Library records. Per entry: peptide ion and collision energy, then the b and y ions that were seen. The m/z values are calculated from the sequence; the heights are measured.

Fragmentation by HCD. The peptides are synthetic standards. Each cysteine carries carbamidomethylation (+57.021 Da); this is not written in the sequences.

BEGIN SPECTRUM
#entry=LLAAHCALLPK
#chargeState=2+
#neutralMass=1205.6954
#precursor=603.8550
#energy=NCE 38
mz, Int., Ion
244.166, 999, y2
737.376, 579, b7
850.460, 330, b8
147.113, 310, y1
227.175, 310, b2
666.339, 250, b6
298.213, 140, b3
701.401, 130, y6
419.734, 120, y7++
838.460, 90, y7
980.535, 90, y9
357.250, 70, y3
506.309, 70, b5
909.497, 50, y8
963.544, 50, b9
547.313, 30, y10++
455.252, 20, y8++
490.771, 20, y9++
541.371, 20, y5
END SPECTRUM

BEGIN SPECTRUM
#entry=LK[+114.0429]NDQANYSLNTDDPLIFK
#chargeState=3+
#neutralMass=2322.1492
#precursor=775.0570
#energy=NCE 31
mz, Int., Ion
617.402, 999, y5
1062.547, 819, y9
294.181, 500, y2
898.438, 420, b7
948.504, 410, y8
784.395, 300, b6
847.456, 290, y7
1262.663, 270, y11
531.254, 250, b8++
1175.631, 250, y10
732.429, 210, y6
713.358, 200, b5
147.113, 150, y1
356.229, 150, b2
407.265, 150, y3
449.723, 130, b7++
1061.501, 110, b8
1148.533, 110, b9
585.299, 90, b4
357.182, 80, b5++
470.272, 80, b3
574.770, 80, b9++
392.701, 50, b6++
1261.617, 50, b10
520.349, 40, y4
1425.726, 30, y12
631.312, 20, b10++
738.857, 20, b12++
853.884, 20, b14++
END SPECTRUM

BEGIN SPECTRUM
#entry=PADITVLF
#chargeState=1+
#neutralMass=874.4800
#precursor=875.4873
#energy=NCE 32
mz, Int., Ion
284.124, 999, b3
597.324, 549, b6
498.256, 529, b5
397.208, 370, b4
169.097, 190, b2
710.408, 100, b7
279.170, 50, y2
END SPECTRUM

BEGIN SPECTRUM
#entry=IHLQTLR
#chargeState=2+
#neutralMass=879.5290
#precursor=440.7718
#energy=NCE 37
mz, Int., Ion
630.393, 999, y5
251.150, 589, b2
517.309, 490, y4
384.230, 340, y6++
175.119, 230, y1
389.251, 80, y3
767.452, 80, y6
364.234, 60, b3
288.203, 30, y2
END SPECTRUM

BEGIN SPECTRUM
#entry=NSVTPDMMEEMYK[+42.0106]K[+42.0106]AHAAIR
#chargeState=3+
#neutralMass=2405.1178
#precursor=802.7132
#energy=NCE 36
mz, Int., Ion
638.373, 999, y6
808.479, 919, y7
567.336, 889, y5
978.584, 879, y8
202.082, 759, b2
1141.648, 759, y9
301.151, 739, b3
430.277, 569, y4
1272.688, 569, y10
175.119, 559, y1
1401.731, 430, y11
359.240, 380, y3
1530.773, 230, y12
288.203, 190, y2
402.198, 190, b4
489.796, 90, y8++
1002.971, 90, y16++
571.327, 80, y9++
END SPECTRUM

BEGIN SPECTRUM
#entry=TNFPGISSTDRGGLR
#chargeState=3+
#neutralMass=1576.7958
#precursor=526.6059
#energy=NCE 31
mz, Int., Ion
608.326, 999, y12++
216.098, 310, b2
681.860, 270, y13++
559.799, 220, y11++
474.746, 60, y9++
363.166, 50, b3
531.289, 30, y10++
175.119, 20, y1
279.677, 20, y5++
558.347, 20, y5
738.881, 20, y14++
END SPECTRUM